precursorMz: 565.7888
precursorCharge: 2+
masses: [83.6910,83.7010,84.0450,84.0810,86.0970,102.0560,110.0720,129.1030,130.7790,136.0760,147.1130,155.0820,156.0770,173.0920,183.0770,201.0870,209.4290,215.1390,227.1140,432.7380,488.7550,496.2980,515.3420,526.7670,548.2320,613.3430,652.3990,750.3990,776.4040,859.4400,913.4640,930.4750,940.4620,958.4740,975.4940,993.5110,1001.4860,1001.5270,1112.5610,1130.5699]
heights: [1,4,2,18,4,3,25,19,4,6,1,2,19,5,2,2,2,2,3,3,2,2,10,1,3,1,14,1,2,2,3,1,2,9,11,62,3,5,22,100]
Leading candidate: EAYDRRLAH (secure)
Modifications: none
Formula: C48H75N17O15
Theoretical neutral mass: 1129.5629 Da
Error: +0.2 ppm
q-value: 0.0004
From protein: DNA replication licensing factor MCM4 (MCM4, P33991)
Protein's organism: Homo sapiens
Observed mass: 1129.563 Da
Residues whose order the peaks leave open: Y3-D4, R6-L7
Peak assignments: imm. E-H2O (84.0450) | imm. L/I (86.0970) | a1 (102.0560) | imm. H (110.0720) | imm. Y (136.0760) | y1 (156.0770) | a2 (173.0920) | b2-H2O (183.0770) | b2 (201.0870) | y2 (227.1140) | y4 (496.2980) | y5 (652.3990) | y6-NH3 (750.3990) | y7-NH3 (913.4640) | b8-NH3 (958.4740) | b8 (975.4940) | y8 (1001.5270) | precursor (1130.5699)

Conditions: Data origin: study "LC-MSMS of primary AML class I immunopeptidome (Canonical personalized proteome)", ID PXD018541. The sample was obtained from Homo sapiens. The sample: material: leukemic blasts; clinical group: acute myeloid leukemia; extract: MHC class I peptides. Sample preparation did not include digestion with a protease. Instrument: Q Exactive HF.